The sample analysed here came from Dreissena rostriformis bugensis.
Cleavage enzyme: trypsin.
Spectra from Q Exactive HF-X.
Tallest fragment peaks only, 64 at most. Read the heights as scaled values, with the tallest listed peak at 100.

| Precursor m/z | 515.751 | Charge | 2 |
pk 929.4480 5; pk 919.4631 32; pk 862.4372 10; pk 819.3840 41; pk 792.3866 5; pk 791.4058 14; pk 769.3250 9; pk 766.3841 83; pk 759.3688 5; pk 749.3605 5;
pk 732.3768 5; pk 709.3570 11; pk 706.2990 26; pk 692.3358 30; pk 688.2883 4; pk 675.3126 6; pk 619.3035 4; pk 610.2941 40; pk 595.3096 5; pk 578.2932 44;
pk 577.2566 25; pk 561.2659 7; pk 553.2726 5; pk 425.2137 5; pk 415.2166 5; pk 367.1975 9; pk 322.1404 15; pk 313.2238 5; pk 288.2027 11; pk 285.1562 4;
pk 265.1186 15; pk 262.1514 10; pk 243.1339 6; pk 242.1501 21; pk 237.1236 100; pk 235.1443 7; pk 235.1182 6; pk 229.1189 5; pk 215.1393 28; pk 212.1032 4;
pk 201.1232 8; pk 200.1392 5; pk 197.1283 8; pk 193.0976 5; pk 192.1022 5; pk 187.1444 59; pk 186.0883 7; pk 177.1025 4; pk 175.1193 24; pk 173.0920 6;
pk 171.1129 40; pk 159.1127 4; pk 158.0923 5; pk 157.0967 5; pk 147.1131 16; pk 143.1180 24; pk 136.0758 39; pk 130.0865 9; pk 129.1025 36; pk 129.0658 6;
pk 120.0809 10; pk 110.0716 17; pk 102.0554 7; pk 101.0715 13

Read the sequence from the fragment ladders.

Charge 2+ and m/z 515.751 put the neutral mass of the precursor at 1029.487 Da.

y ladder, starting at 19.018 for water plus a proton, read from the C-terminus:
y1 175.1193: +156.1015 = R
y2 262.1514: +87.0321 = S
y3 425.2137: +163.0623 = Y
y4 553.2726: +128.0589 = Q
y5 610.2941: +57.0215 = G
y6 709.3570: +99.0629 = V
y7 766.3841: +57.0271 = G
y8 929.4480: +163.0639 = Y
From the end of the y ladder to the whole peptide (MH+): 101.05 = T

Take a proton (1.007) as the start and read the b series from the N-terminus:
b2 265.1186: +264.1113 = maybe T + Y; order not shown
b3 322.1404: +57.0218 = G

The matched peptide reads TYGVGQYSR and has a calculated mass of 1029.488 Da.

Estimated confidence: almost certain
Marked peaks: imm Q (101.0715), imm Y (136.0758), y1-NH3 (158.0923), y1 (175.1193), a2 (237.1236), y2 (262.1514), b2 (265.1186), internal-VGQ (285.1562), b3 (322.1404), y3 (425.2137), y4 (553.2726), y5 (610.2941), y6-NH3 (692.3358), y6 (709.3570), y7-NH3 (749.3605), y7 (766.3841), y8 (929.4480)